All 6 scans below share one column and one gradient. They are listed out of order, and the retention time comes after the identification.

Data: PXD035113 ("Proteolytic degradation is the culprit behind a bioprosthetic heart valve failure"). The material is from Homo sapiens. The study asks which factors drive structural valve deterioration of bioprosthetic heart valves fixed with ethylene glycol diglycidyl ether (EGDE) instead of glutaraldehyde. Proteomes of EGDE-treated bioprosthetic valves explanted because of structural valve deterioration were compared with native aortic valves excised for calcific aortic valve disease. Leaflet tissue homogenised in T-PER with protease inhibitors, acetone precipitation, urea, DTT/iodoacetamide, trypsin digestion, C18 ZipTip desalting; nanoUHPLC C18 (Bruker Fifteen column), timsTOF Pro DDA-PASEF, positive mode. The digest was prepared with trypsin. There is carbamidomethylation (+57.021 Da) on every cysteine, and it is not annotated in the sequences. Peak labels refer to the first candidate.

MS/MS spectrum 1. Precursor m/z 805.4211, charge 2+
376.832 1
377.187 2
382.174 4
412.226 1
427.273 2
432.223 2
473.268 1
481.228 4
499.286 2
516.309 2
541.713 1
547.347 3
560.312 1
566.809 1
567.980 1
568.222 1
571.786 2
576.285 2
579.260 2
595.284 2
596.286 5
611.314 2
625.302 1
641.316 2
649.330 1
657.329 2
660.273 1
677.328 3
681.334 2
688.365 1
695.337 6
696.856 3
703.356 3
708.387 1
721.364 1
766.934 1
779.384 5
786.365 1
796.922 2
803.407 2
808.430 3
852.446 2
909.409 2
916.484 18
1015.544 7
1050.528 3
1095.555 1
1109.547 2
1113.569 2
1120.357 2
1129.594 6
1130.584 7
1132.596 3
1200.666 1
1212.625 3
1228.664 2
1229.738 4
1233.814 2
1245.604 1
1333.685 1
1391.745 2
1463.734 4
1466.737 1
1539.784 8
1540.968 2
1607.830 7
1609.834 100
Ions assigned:
1609.83 → p+
916.48 → y7+
1015.54 → y8+
1129.59 → y9+
1463.73 → b12+
382.17 → b3+
677.33 → b6-NH3+
1050.53 → b9+
803.41 → y6+
595.28 → b5+
1391.75 → y11+
1228.66 → y10+
796.92 → p-NH3++
786.37 → y6-NH3+
560.31 → y4+
Shortlist:
  AFYVNVLNEEQRK, probability 0.99
Retention time: 23.4 min

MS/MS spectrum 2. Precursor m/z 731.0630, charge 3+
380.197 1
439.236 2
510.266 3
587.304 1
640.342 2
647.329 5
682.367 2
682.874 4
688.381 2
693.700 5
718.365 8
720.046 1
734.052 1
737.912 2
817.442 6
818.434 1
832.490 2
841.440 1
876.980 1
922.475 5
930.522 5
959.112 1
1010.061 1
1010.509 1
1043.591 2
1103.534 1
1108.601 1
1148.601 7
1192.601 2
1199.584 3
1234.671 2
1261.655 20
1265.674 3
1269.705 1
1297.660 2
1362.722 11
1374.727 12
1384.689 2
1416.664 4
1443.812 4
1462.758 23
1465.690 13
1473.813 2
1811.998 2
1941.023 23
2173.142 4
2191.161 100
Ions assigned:
2191.16 → p+
1941.02 → y17+
1261.66 → b11+
1374.73 → b12+
718.37 → y6+
817.44 → y7+
922.48 → b8+
647.33 → y5+
930.52 → y8+
510.27 → y4+
1812.00 → y16+
1043.59 → y9+
439.24 → y3+
1473.81 → b13+
876.98 → b16++
1269.71 → y11+
380.20 → b3+
841.44 → b15++
Shortlist:
  LHEVGRTEPELLVAHAYTR, probability 0.90
Retention time: 20.2 min

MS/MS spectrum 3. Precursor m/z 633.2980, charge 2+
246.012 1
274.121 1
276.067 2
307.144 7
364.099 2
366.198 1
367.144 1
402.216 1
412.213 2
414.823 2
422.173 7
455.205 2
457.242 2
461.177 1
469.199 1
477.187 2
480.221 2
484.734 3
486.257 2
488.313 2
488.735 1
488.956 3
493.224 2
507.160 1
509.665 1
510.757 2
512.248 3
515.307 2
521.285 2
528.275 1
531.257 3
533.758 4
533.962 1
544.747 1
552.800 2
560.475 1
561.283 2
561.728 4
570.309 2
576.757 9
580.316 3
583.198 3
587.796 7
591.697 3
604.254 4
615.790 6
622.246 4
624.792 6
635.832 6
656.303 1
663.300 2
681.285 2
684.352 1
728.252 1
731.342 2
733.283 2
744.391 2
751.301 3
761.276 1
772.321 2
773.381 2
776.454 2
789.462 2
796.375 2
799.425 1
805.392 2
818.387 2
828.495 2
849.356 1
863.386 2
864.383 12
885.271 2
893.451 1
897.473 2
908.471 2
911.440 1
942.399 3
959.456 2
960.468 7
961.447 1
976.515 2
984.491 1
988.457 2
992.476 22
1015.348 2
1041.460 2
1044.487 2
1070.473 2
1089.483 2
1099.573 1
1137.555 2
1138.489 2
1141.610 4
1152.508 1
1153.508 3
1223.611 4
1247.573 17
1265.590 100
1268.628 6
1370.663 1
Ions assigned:
1265.59 → p+
992.48 → y8+
864.38 → y7+
576.76 → y9++
307.14 → y2+
422.17 → y3+
624.79 → p-NH3++
622.25 → y5+
751.30 → y6+
773.38 → b6+
733.28 → y6-H2O+
515.31 → b4+
480.22 → b8++
959.46 → b8+
367.14 → y6-H2O++
1152.51 → y9+
274.12 → b2+
402.22 → b3+
Shortlist:
  LCKIEEADCK, probability 0.99
Retention time: 8.4 min

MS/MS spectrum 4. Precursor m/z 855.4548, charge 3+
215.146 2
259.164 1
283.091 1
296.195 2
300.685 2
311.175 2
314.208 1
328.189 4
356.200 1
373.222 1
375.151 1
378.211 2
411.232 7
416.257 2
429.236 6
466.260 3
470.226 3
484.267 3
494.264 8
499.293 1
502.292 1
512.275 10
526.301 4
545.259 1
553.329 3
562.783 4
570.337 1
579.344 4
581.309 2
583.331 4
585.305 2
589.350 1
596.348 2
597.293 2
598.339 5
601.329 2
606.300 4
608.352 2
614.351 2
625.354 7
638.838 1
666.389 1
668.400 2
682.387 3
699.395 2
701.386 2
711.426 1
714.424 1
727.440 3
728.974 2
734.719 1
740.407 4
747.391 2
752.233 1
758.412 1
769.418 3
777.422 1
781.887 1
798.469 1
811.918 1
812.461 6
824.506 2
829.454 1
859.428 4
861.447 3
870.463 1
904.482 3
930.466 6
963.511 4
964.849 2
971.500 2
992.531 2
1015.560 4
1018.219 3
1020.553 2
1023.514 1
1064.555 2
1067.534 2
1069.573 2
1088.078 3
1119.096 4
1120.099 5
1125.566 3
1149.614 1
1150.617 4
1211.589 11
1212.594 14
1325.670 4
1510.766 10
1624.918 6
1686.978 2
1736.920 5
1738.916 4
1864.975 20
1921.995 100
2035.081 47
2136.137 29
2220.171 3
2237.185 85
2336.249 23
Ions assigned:
1922.00 → y20+
2237.19 → y23+
2035.08 → y21+
2136.14 → y22+
2336.25 → y24+
1864.98 → y19+
1212.59 → y13+ iso1
1211.59 → y13+
1510.77 → y15+
512.28 → b5-H2O+
625.35 → b6-H2O+
429.24 → b4+
930.47 → y10+
1736.92 → y17+
562.78 → y12++
1119.10 → y23++
606.30 → y13++
328.19 → b3+
859.43 → y9+
904.48 → y18++
2220.17 → y23-NH3+
682.39 → b7-H2O+
1067.53 → y11+
597.29 → y13-H2O++
296.20 → int. LVT-H2O
314.21 → int. LVT
Shortlist:
  DLVTTLGGALLWLSGHAGTQAQGAAR, probability 0.99
Retention time: 47.2 min

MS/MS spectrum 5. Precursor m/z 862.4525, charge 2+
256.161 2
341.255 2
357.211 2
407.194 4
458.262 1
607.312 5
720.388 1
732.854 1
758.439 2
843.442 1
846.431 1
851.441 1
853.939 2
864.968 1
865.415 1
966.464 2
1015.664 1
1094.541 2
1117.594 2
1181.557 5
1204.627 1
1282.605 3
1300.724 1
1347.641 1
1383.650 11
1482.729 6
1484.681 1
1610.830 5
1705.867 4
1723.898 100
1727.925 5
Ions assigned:
1723.90 → p+
1383.65 → y12+
1482.73 → y13+
1181.56 → y10+
607.31 → y5+
1610.83 → y14+
407.19 → y3+
1282.61 → y11+
341.26 → b3+
758.44 → b7+
1117.59 → b10+
966.46 → y8+
853.94 → p-NH3++
851.44 → y7+
1204.63 → b11+
732.85 → y13-H2O++
Shortlist:
  IKVTTSQDMLSIMEK, probability 0.99
Retention time: 27.2 min

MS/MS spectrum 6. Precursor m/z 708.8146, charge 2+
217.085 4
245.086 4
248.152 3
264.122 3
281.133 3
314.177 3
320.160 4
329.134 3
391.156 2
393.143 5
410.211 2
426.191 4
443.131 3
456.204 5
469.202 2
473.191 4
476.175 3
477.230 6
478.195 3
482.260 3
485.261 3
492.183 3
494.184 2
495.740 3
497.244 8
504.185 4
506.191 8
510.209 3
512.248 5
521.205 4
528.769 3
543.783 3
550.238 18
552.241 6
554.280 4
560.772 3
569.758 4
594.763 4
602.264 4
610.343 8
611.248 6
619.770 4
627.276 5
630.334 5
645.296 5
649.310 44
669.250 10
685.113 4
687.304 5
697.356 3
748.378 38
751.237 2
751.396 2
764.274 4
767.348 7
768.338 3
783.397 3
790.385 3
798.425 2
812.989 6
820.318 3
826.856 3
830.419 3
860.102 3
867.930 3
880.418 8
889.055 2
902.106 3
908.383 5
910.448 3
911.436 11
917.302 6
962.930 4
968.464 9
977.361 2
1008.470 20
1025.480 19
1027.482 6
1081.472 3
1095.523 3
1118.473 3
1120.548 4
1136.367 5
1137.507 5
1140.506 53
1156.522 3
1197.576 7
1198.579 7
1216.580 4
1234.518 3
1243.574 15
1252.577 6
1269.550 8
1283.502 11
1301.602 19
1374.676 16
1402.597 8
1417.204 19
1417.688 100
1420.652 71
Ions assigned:
1140.51 → y10+
649.31 → y5+
748.38 → y6+
1025.48 → y9+
550.24 → y4+
911.44 → y7+
669.25 → b6+
968.46 → y8+
506.19 → b5+
1269.55 → y11+
320.16 → int. GYV
478.20 → a5+
Shortlist:
  FEDGGYVVCNTR, probability 0.99
Retention time: 16.6 min